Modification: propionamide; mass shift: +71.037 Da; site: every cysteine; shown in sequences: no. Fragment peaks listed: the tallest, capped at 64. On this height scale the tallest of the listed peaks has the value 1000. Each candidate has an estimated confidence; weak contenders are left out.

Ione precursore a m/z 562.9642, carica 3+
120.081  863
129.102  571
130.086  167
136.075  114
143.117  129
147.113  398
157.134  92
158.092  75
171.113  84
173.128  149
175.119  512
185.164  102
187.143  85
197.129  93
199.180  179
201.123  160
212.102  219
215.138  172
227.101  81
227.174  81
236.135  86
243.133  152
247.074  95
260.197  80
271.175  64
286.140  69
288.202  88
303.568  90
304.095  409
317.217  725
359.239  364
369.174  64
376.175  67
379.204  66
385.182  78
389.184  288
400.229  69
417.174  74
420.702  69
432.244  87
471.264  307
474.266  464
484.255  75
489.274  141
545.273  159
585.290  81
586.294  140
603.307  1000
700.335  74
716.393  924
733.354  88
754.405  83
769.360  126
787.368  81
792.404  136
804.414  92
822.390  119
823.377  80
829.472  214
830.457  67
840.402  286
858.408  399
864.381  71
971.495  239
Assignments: y1 at 175.119, y2 at 288.202, y3 at 359.239, y4 at 474.266, y5 at 603.307, y6 at 716.393, y7 at 829.472, b3 at 379.204, b6 at 700.335, b7 at 787.368, b8 at 858.408, b9 at 971.495, y1-NH3 at 158.092, y2-NH3 at 271.175, y5-H2O at 585.290, b7-H2O at 769.360, b7-H2O²⁺ at 385.182, b8-H2O at 840.402, b8-H2O²⁺ at 420.702, int LL-CO at 199.180, int LE-CO at 215.138, int LL at 227.174, int LE at 243.133, imm. F at 120.081
Best match: QLHSSFSALLEDALR
P(correct): 99%
Mods: none
Monoisotopic mass: 1685.8737 Da
Precursor error: -1.7 ppm
Bonds covered: 10 of 14
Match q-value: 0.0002
Protein: Multimerin-2 (MMRN2, E1BJW3)
Protein positions: 588-602

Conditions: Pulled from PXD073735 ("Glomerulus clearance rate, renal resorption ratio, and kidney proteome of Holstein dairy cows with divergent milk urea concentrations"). Species of origin: Bos taurus. Sample conditions: strain: German Holstein; material: kidney cortex and medulla; medium: total mixed ration, 15% crude protein. Digested with trypsin. MS instrument: Q Exactive HF.